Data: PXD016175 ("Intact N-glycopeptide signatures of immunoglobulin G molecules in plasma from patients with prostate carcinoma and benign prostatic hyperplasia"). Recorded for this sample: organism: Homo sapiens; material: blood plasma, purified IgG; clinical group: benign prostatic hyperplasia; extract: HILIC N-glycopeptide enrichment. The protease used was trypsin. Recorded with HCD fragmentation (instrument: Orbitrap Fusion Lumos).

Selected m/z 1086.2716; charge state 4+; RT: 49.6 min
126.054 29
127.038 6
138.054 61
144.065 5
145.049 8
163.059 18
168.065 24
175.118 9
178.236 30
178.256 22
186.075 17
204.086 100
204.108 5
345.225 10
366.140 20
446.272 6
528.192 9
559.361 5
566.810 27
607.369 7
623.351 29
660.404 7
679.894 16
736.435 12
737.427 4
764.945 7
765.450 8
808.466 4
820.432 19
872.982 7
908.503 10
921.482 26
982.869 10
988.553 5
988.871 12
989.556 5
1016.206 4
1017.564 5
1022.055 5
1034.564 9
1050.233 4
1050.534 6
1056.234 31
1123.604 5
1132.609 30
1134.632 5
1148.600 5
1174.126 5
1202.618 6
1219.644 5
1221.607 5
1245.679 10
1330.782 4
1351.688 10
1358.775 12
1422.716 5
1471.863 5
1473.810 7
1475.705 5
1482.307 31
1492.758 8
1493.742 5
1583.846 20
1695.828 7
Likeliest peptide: LSLHRPALEDLLLGSEAN[+1378.4757]LTC[+57.0215]TLTGLR
Conf.: good
Competing matches: none in contention
Modified residues: an N-glycan of composition HexNAc2Hex6 on N18 and carbamidomethylation on C21
Error: -2.2 ppm
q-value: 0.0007
Residues the ladder does not order: L1-R5, P6-D10, G25-L26
Annotation:
* 175.118 = y1
* 345.225 = y3
* 446.272 = y4
* 559.361 = y5
* 660.404 = y6
* 820.432 = y7
* 921.482 = y8
* 1034.564 = y9
* 1148.600 = y10
* 1219.644 = y11
* 1492.758 = y14
* 607.369 = b5
* 1132.609 = b10
* 566.810 = b10^2+
* 1245.679 = b11
* 623.351 = b11^2+
* 1358.775 = b12
* 679.894 = b12^2+
* 1471.863 = b13
* 736.435 = b13^2+
* 764.945 = b14^2+
* 808.466 = b15^2+
* 872.982 = b16^2+
* 908.503 = b17^2+
* 1022.055 = b19^2+
* 1202.618 = y11-NH3
* 1475.705 = y14-NH3
* 1330.782 = a12
* 138.054 = HexNAc fragment
* 144.065 = HexNAc fragment
* 168.065 = HexNAc-2H2O
* 186.075 = HexNAc-H2O
* 204.086 = HexNAc
* 366.140 = HexHexNAc
* 528.192 = Hex2HexNAc
* 1056.234 = Y1^3+
* 1482.307 = Y0^2+
* 1583.846 = Y1^2+
* 765.450 = b14^2+ isotope